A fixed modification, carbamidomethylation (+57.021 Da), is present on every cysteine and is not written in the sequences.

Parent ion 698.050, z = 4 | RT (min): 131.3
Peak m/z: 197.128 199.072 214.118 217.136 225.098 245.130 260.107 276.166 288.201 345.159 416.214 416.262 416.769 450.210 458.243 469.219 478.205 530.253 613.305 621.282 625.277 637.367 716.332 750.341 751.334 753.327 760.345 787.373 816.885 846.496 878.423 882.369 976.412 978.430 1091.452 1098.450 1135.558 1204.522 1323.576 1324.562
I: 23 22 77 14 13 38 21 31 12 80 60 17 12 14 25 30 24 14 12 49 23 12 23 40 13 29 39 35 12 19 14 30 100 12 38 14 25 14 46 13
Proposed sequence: EATGHFQESEPFSHIDPEESEETR with an M+1 precursor (prob. 90%)
Modifications: none; Formula: C118H170N32O47; Explained intensity: 42%; Protein: Condensin complex subunit 1 (NCAPD2, Q15021); Organism: Homo sapiens
Assignments: 276.17 is y2; 469.22 is internal-PFSH; 478.21 is b5-H2O; 621.28 is y5; 625.28 is b6-H2O; 750.34 is y6; 753.33 is b7-H2O; 882.37 is b8-H2O; 976.41 is y8; 1091.45 is y9; 1098.45 is b10-H2O; 1204.52 is y10; 1323.58 is y11-H2O; 1324.56 is y11-NH3

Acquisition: Sample species: Homo sapiens. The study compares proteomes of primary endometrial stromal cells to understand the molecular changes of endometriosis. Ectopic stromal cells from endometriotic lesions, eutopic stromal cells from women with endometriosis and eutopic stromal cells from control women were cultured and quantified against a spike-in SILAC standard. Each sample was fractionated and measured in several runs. Conditions of this sample: material: eutopic endometrial stromal cells; method: SILAC spike-in standard, Q Exactive LC-MS/MS. The digestion used trypsin. Fragmentation method: HCD.